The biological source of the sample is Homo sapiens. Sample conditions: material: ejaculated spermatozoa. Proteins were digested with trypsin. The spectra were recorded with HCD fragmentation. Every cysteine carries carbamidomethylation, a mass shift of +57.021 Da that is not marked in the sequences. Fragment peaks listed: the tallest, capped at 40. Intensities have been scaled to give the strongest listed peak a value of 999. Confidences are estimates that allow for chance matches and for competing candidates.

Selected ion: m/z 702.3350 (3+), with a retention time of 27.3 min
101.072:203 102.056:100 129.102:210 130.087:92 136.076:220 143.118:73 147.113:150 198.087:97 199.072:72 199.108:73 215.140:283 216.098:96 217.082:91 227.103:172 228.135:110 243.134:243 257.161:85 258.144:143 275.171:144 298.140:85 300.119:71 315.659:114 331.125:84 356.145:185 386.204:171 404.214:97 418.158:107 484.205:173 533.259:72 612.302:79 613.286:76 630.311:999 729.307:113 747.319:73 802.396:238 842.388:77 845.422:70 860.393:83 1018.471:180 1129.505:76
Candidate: LESSQDSLVQSETAPEEQK
Match probability: 0.99
Molecular formula: C86H141N23O38 | Protein match: Leucine-rich repeat-containing protein 37B (LRRC37B, Q96QE4) | Organism: Homo sapiens | Stretches of unproven order: L1-E2, S3-S7, V9-Q10, S11-E12, T13-A14
Fragment annotation: y1 147.113, y2 275.171, y3 404.214, y4 533.259, y5 630.311, y5^2 315.659, y7 802.396, y9 1018.471, b2 243.134, b7 747.319, b8 860.393, y1-H2O 129.102, y1-NH3 130.087, y2-H2O 257.161, y2-NH3 258.144, y3-H2O 386.204, y5-H2O 612.302, y5-NH3 613.286, y10-NH3 1129.505, b7-H2O 729.307, b8-H2O 842.388, a2 215.140, internal SQ-H2O 198.087, internal ES-H2O 199.072, internal PE-CO 199.108, internal SQ 216.098, internal ES 217.082, internal PE 227.103, internal VQ 228.135, internal APE 298.140, internal SQD 331.125, internal PEE 356.145, internal SSQD 418.158, internal PEEQ 484.205, immonium Q 101.072, immonium E 102.056